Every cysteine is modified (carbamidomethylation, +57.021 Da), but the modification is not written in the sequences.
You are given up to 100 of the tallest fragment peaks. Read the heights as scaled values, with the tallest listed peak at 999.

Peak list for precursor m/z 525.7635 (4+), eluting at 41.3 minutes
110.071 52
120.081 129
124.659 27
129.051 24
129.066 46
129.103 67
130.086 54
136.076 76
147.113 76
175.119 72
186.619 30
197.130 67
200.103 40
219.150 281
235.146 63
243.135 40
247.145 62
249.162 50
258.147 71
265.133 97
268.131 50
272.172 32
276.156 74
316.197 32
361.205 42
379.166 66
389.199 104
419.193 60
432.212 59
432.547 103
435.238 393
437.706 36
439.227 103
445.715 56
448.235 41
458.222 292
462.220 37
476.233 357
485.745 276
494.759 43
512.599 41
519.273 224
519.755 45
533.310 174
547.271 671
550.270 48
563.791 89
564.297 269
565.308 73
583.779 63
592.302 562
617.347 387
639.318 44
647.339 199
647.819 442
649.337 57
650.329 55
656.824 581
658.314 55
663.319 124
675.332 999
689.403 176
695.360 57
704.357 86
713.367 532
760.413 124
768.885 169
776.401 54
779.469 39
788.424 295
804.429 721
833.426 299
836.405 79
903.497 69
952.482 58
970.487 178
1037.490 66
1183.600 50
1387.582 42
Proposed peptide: RTMSAQIEGGVHGLHSYEK (almost certain)
PTMs: none
Formula: C89H142N28O29S
Theoretical neutral mass: 2099.0218 Da
Share of listed intensity explained: 62%
Cleavages seen: 14 of 18
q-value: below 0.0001
Species: Homo sapiens
Measured neutral mass: 2099.025 Da
Annotated peaks: 147.113 = y1, 276.156 = y2, 439.227 = y3, 663.319 = y5, 776.401 = y6, 833.426 = y7, 970.487 = y8, 485.745 = y8²⁺, 563.791 = y10²⁺, 1183.600 = y11, 592.302 = y11²⁺, 656.824 = y12²⁺, 713.367 = y13²⁺, 389.199 = b3, 476.233 = b4, 547.271 = b5, 675.332 = b6, 788.424 = b7, 129.103 = y1-H2O, 130.086 = y1-NH3, 258.147 = y2-H2O, 952.482 = y8-H2O, 647.819 = y12-H2O²⁺, 704.357 = y13-H2O²⁺, 768.885 = y14-NH3²⁺, 458.222 = b4-H2O, 265.133 = b5-H2O²⁺, 361.205 = a3, 448.235 = a4, 519.273 = a5, 647.339 = a6, 200.103 = internal-AQ, 243.135 = internal-IE, 110.071 = imm H, 136.076 = imm Y

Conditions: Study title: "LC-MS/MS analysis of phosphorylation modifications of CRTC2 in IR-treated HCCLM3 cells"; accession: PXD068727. Derived from Homo sapiens. Conditions of this sample: strain: HCCLM3; material: cells; treatment: ionizing irradiation; extract: CRTC2 pull-down, tryptic digest. Digested with trypsin. The instrument was Orbitrap Eclipse, and the fragmentation method was HCD.